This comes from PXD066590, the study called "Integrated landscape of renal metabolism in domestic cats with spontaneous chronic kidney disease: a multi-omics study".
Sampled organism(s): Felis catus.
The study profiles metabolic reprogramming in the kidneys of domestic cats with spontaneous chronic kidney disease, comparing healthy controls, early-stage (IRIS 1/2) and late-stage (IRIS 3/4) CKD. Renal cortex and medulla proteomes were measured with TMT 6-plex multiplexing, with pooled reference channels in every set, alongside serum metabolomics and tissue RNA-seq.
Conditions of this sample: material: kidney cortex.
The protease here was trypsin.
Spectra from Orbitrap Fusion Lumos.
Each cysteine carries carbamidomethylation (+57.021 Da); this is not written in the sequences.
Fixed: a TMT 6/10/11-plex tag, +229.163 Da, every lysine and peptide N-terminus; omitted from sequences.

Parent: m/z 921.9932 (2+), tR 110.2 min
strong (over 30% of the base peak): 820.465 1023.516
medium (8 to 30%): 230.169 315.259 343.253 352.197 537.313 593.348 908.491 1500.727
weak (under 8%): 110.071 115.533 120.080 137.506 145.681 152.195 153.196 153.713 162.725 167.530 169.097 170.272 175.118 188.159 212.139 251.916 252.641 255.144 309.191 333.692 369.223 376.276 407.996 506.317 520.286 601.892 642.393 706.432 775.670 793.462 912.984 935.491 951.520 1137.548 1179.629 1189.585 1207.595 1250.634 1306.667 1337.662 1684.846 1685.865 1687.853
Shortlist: {"IYSLSDDPSVPAPPR": "confident, 99%"}
Modified residues: only the fixed ones | Theoretical neutral mass: 1841.9726 Da | Explained intensity: 86% | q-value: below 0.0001 | Protein match: C2 domain-containing protein (MYOF, A0ABI7XJ63) | Position in protein: 1545-1559 | Species: Felis catus | Order not shown by the fragments: P8-S9, P11-A12
Annotated peaks: 175.12 y1, 369.22 y3, 537.31 y5, 820.47 y8, 935.49 y9, 1137.55 y11, 1250.63 y12, 1337.66 y13, 1500.73 y14, 343.25 b1, 506.32 b2, 593.35 b3, 706.43 b4, 793.46 b5, 908.49 b6, 1023.52 b7, 1207.60 b9, 1306.67 b10, 255.14 y2-NH3, 352.20 y3-NH3, 520.29 y5-NH3, 1189.59 b9-H2O, 315.26 a1, 912.98 parent-H2O^2, 169.10 internal PA, 230.17 whole tag